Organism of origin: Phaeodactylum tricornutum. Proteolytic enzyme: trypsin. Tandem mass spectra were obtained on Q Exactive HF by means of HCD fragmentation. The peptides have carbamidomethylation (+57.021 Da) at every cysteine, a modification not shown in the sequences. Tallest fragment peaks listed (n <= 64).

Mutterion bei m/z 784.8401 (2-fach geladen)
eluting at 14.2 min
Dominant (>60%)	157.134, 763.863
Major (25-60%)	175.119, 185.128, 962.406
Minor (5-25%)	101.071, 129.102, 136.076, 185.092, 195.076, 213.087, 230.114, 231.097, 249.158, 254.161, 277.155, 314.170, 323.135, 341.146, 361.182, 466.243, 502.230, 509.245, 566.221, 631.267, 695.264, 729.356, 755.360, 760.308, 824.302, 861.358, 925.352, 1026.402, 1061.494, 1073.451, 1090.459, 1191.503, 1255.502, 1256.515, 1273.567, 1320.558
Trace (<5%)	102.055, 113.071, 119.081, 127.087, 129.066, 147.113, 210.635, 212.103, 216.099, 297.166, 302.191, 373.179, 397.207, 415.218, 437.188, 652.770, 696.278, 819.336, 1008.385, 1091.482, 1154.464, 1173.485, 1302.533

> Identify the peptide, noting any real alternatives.
#1 AIETQTTEEEM(ox)DR - 99%

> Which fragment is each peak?
y1 175.119; y4 566.221; y5 695.264; y6 824.302; y7 925.352; y8 1026.402; y9 1154.464; y10 1255.502; b2 185.128; b3 314.170; b4 415.218; y3-CH4SO 373.179; y5-CH4SO 631.267; y6-CH4SO 760.308; y7-CH4SO 861.358; y8-CH4SO 962.406; y8-H2O 1008.385; y9-CH4SO 1090.459; y10-CH4SO 1191.503; y11-CH4SO 1320.558; b4-H2O 397.207; a2 157.134; Q immonium 101.071; E immonium 102.055

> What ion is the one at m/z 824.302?
The peak at m/z 824.302 belongs to y6, i.e. the last 6 residues (EEEMDR), charge 1+.